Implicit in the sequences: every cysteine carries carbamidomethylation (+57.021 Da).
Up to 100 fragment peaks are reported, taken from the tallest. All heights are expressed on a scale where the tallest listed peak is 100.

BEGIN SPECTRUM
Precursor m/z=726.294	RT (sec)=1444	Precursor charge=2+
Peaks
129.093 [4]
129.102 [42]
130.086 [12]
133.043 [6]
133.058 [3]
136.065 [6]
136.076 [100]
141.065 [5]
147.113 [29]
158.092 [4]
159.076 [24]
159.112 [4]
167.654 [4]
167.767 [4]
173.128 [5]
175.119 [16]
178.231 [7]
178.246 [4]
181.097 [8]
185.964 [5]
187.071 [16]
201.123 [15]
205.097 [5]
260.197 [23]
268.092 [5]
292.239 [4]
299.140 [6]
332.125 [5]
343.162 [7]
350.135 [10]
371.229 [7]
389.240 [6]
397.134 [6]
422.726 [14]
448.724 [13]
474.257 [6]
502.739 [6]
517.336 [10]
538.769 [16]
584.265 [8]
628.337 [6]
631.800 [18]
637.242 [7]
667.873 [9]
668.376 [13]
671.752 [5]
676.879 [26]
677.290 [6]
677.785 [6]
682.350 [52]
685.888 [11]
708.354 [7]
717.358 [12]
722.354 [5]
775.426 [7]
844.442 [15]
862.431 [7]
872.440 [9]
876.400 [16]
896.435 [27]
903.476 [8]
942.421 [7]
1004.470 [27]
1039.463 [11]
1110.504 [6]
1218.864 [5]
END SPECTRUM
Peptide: DAYCS(+79.97)EEKELK
How sure: very high
Next best: none found
Chemical formula: C57H91N14O26PS
Intensity explained: 46%
Bond coverage: 8 of 10
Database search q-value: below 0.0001
Species: Mus musculus
Measured neutral mass: 1450.573 Da
Order taken from the database: D1-A2
Peak identities:
147.11,y1 +K
260.20,y2 +L
389.24,y3 +E
517.34,y4 +K
775.43,y6 +EE
942.42,y7 +S(+79.97)
187.07,b2 +DA
350.14,b3 +Y
129.10,y1-H2O
130.09,y1-NH3
371.23,y3-H2O
844.44,y7-H3PO4
422.73,y7-H3PO4^2+
1004.47,y8-H3PO4
502.74,y8-H3PO4^2+
584.27,y9-H3PO4^2+
332.13,b3-H2O
159.08,a2
133.04,imm C(cam)
136.08,imm Y

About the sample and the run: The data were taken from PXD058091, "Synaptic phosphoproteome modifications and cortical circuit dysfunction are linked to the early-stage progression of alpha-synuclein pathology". The sample analysed here came from Mus musculus. Sample conditions: strain: C57; material: sensorimotor cortex homogenate; treatment: monomeric alpha-synuclein (control); time: 3 months post-injection; extract: phosphopeptide enrichment (PolyMAC). The enzyme used for digestion was trypsin. The instrument in this experiment was Orbitrap Fusion Lumos; ions were fragmented by HCD.